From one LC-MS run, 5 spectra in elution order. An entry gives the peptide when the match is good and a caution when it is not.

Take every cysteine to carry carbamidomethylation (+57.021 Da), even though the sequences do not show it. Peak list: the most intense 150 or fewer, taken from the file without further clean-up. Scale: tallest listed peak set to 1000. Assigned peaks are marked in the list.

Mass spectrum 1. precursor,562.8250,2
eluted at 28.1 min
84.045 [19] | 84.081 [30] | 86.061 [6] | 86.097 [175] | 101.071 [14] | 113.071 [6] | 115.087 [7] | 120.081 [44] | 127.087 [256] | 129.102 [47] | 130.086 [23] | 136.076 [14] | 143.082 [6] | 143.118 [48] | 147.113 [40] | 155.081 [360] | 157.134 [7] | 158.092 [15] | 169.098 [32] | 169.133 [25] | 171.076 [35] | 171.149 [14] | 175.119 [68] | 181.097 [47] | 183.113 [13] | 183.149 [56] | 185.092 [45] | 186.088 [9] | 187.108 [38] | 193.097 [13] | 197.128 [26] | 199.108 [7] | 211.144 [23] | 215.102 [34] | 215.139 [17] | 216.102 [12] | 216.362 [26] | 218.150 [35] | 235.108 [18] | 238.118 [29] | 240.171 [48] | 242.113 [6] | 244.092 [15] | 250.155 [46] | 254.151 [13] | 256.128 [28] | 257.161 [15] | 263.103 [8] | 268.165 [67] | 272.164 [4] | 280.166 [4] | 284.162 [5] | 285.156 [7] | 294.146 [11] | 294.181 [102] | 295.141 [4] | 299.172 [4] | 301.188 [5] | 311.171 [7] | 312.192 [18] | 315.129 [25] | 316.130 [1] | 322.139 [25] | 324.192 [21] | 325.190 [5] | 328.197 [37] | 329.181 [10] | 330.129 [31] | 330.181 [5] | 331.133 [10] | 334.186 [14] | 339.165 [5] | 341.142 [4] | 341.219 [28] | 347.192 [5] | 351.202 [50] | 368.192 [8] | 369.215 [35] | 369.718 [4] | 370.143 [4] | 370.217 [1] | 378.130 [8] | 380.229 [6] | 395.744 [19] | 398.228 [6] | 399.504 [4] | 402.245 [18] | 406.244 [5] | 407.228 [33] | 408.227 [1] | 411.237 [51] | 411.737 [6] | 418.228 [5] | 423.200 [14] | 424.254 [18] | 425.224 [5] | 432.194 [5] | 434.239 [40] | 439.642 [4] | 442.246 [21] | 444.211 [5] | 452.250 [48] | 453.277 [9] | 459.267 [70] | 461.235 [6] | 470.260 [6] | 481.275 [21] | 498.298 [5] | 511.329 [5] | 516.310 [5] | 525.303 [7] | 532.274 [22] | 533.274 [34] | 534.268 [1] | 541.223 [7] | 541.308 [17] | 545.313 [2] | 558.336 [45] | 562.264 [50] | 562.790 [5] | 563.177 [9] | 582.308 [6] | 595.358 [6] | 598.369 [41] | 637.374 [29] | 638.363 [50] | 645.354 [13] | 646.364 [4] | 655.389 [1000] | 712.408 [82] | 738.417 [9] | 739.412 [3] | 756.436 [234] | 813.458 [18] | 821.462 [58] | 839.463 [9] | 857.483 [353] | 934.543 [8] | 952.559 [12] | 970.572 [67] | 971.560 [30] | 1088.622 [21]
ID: not identified
Measured neutral mass: 1123.635 Da

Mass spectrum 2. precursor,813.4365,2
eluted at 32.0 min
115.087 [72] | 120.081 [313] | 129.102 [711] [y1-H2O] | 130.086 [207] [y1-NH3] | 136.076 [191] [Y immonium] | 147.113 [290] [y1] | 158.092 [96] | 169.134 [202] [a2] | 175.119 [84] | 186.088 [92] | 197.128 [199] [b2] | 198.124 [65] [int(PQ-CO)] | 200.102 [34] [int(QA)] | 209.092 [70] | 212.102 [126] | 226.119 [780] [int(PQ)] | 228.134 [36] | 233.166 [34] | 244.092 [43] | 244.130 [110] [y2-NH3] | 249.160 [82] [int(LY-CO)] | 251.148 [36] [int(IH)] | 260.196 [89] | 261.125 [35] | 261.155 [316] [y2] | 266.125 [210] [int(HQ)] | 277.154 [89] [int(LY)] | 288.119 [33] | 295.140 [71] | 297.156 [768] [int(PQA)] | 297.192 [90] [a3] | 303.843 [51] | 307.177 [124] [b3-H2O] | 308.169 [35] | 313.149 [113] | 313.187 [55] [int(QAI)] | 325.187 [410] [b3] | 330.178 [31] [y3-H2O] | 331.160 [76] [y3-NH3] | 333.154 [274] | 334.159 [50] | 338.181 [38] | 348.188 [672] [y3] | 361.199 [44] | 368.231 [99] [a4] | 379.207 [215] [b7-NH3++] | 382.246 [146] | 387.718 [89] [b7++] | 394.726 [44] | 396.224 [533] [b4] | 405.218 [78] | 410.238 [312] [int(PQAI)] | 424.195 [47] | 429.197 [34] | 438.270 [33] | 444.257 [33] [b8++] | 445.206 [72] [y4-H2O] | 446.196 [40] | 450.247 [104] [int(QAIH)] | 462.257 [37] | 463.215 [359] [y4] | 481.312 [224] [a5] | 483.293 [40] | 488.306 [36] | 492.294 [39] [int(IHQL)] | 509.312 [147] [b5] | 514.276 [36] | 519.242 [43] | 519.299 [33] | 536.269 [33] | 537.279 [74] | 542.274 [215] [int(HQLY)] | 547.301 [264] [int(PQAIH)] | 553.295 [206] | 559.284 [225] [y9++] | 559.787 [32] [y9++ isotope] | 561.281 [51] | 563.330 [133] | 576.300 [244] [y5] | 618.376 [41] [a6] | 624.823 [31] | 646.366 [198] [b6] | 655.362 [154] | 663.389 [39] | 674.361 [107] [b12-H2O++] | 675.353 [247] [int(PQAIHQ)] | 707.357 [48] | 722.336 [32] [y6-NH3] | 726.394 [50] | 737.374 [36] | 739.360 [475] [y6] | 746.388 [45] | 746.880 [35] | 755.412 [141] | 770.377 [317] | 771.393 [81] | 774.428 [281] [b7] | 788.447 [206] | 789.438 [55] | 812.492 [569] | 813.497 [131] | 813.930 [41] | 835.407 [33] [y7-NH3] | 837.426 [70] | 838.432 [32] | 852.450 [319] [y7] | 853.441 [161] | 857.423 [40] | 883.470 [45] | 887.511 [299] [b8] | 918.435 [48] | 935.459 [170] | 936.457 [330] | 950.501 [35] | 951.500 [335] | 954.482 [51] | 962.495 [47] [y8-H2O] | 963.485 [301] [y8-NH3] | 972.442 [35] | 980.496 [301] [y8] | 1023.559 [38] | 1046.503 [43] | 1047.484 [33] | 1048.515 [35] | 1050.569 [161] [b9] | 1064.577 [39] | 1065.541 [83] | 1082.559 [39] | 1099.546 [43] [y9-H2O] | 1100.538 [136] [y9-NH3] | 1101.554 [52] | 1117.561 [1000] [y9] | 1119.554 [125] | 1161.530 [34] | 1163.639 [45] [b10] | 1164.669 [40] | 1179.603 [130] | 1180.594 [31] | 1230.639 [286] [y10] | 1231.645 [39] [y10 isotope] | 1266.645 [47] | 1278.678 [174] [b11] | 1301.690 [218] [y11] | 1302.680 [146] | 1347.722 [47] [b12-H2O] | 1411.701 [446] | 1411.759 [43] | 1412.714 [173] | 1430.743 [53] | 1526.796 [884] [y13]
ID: VPQAIHQLYLDSNK
Match probability: 0.99
PTMs: none; Formula: C73H116N20O22; Bond coverage: 13 of 13; Protein: Prolargin (Prelp, Q9JK53); Measured neutral mass: 1624.858 Da

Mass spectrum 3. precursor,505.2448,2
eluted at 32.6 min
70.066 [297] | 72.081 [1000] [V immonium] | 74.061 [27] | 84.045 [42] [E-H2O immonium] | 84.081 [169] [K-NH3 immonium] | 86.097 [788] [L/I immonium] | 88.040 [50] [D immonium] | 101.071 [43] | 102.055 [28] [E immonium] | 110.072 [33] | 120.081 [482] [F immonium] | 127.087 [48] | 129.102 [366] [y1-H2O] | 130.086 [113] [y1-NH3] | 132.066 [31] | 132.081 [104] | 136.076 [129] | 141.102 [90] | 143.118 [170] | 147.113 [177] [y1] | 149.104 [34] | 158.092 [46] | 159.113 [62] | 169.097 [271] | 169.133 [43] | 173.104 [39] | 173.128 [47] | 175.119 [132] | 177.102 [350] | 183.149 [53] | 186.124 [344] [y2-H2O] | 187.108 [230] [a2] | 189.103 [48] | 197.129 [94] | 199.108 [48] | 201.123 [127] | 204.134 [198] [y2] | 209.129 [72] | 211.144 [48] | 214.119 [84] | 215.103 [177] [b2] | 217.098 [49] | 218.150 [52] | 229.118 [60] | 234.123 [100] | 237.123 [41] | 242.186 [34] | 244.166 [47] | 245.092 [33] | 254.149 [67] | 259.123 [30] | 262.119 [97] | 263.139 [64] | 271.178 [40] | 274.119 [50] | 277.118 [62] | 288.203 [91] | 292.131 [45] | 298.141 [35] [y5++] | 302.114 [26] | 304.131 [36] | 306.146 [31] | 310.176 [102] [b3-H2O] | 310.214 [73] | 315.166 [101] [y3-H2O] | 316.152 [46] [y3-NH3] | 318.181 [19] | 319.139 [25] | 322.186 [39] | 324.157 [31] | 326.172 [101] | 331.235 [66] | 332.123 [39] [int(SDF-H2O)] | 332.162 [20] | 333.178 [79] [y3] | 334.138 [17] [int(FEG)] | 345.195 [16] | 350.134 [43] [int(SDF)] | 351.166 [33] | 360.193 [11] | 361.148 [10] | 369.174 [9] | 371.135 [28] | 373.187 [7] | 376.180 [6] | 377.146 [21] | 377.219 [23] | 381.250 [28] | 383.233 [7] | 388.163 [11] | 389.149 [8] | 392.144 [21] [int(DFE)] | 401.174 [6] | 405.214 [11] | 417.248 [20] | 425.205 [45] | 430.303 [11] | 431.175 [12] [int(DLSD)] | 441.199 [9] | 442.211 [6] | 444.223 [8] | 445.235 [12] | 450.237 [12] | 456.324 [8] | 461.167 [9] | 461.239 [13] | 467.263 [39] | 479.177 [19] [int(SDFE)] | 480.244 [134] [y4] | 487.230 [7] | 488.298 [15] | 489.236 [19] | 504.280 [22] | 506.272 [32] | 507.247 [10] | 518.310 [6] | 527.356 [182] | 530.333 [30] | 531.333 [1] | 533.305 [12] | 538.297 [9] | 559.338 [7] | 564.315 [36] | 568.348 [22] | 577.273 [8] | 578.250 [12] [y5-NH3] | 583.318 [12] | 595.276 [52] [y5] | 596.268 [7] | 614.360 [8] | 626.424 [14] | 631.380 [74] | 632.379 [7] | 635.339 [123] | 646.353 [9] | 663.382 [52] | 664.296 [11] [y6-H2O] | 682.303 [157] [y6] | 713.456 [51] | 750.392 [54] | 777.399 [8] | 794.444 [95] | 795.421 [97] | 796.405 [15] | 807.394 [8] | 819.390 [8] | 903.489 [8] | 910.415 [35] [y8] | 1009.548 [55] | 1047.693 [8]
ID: VDLSDFEGK
Match probability: 0.99
PTMs: none; Formula: C44H68N10O17; Bond coverage: 8 of 8; Measured neutral mass: 1008.475 Da

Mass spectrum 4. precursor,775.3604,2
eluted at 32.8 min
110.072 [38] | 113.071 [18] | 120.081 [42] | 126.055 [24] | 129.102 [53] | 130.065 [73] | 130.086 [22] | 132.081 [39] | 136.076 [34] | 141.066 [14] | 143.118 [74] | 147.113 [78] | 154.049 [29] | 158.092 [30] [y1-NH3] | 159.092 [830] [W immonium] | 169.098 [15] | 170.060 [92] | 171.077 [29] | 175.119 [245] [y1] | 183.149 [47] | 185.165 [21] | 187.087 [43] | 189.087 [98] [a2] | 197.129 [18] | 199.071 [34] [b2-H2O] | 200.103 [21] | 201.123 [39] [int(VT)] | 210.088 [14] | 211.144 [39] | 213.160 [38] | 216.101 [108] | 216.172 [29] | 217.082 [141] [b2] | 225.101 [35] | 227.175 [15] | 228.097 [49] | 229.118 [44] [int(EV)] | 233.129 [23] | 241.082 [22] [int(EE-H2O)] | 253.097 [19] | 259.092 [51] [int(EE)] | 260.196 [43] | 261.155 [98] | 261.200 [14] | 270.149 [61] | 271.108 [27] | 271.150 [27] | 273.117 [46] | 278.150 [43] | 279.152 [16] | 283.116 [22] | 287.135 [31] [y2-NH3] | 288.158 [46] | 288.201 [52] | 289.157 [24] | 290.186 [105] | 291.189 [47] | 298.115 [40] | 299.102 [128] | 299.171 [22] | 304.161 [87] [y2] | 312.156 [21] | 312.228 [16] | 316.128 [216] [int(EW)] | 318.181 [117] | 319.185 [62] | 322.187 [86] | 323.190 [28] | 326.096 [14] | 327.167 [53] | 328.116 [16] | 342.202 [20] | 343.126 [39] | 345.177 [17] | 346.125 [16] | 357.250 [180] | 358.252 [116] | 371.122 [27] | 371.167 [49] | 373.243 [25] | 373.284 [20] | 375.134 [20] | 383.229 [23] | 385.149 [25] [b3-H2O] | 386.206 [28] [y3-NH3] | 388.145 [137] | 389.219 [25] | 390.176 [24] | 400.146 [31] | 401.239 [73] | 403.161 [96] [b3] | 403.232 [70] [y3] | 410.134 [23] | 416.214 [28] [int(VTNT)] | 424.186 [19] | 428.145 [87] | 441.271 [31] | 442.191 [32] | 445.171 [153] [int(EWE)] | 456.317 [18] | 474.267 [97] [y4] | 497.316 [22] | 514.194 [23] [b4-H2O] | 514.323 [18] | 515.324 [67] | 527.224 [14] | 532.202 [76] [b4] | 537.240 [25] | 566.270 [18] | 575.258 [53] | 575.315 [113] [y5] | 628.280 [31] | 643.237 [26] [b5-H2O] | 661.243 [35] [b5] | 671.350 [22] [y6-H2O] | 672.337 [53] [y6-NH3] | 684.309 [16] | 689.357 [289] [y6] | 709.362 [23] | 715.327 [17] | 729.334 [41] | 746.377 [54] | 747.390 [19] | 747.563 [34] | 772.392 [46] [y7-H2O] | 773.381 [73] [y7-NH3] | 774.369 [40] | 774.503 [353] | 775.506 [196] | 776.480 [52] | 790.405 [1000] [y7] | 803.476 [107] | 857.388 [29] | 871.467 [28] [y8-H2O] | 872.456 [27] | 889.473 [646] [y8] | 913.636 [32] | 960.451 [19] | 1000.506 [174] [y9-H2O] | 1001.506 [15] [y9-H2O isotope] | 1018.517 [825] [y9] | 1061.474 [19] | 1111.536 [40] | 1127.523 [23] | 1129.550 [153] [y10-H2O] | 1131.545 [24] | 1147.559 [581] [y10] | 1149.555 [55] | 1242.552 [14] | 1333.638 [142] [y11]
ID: SEWEEVTNTAVER
Match probability: 0.99
PTMs: none; Formula: C65H100N18O26; Bond coverage: 11 of 12; Protein: Titin (Ttn, A2ASS6); Measured neutral mass: 1548.706 Da

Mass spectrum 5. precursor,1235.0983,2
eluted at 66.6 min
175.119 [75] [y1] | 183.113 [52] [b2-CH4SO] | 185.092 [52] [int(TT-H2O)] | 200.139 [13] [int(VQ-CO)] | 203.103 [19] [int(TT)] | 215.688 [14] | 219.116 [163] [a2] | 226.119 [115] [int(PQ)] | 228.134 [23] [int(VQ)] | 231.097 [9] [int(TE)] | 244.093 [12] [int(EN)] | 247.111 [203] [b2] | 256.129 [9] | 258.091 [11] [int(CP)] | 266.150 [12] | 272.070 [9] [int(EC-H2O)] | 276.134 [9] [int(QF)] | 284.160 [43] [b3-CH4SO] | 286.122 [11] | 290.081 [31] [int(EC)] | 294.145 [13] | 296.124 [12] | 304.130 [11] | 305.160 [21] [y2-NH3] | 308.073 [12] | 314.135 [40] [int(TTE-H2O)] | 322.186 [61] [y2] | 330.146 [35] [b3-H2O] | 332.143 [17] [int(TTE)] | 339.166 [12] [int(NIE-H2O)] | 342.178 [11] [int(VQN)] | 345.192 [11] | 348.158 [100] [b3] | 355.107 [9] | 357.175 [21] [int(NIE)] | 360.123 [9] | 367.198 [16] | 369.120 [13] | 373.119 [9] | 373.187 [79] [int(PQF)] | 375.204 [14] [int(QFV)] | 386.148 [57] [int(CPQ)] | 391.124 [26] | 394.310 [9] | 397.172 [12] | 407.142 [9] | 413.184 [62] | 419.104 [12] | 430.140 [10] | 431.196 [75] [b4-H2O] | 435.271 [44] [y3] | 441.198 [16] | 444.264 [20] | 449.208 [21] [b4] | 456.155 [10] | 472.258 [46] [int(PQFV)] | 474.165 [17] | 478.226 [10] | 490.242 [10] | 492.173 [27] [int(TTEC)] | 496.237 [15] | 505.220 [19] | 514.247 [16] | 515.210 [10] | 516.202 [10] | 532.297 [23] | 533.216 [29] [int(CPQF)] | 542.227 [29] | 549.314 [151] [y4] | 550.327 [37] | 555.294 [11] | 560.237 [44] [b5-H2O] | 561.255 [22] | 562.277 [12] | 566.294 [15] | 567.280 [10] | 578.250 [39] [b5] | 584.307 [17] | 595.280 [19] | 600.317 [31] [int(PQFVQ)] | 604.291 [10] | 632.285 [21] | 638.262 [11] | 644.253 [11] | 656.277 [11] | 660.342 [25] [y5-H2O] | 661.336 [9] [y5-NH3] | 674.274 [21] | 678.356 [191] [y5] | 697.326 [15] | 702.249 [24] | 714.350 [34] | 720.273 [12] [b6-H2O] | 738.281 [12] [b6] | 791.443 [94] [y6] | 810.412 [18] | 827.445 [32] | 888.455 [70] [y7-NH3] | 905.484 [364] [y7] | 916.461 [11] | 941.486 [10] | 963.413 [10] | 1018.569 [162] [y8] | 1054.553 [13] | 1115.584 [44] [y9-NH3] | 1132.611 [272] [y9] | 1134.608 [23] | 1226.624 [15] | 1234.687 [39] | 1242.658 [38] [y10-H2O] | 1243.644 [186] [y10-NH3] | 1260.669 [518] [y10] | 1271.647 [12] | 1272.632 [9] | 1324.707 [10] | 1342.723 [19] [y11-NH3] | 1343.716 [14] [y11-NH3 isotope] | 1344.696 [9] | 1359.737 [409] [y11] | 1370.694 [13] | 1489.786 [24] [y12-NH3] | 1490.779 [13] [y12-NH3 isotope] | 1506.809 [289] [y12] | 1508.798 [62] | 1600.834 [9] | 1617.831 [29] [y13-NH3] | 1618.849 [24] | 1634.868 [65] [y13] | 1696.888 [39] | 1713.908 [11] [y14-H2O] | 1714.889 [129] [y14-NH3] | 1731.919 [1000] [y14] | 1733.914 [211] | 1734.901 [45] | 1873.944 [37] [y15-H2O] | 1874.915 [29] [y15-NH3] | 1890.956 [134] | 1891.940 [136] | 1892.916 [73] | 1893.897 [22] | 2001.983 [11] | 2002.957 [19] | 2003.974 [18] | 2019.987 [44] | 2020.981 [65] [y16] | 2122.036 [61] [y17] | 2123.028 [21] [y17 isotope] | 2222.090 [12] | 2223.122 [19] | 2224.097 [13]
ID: M[+15.9949]VTTECPQFVQNINIENLFR
Match probability: 0.99
PTMs: oxidation on M1; Formula: C107H169N29O34S2; Bond coverage: 18 of 19; Protein: Protein S100-A8 (S100a8, P27005); Measured neutral mass: 2468.182 Da

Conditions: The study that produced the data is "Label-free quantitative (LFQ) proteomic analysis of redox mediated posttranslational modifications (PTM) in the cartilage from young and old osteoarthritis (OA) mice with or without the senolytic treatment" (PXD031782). Organism of origin: Mus musculus. Conditions of this sample: strain: C57BL/6; material: knee joint cartilage; health: osteoarthritis (anterior cruciate ligament transection). Protein digestion was performed with trypsin. Instrument for these spectra: Q Exactive HF.